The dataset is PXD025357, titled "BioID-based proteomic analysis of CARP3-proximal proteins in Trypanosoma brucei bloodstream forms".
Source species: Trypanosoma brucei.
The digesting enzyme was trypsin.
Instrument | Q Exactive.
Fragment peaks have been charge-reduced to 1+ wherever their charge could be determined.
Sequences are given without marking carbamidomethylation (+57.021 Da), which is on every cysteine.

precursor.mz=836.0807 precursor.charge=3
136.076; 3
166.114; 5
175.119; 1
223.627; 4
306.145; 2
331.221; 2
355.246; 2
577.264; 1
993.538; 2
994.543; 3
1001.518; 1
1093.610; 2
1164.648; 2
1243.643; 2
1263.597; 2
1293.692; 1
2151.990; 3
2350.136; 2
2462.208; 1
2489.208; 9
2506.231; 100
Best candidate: RVVPGTNYNLEIQCGMIDDRR (prob. 0.90)
PTMs: only the fixed ones
Molecular formula: C104H172N34O34S2
Calculated mass: 2505.2217 Da
Precursor mass error: -0.6 ppm
Cleavages seen: 7 of 20
Source protein: Sodium stibogluconate resistance protein (Tb07.27E10.660, Q57ZF5)
Taxon: Trypanosoma brucei
Fragment assignments:
y1 175.119
y2 331.221
y2++ 166.114
y3++ 223.627
y10 1263.597
y18 2151.990
y20 2350.136
b3 355.246
b9 1001.518
b11 1243.643
precursor 2506.231
imm Y 136.076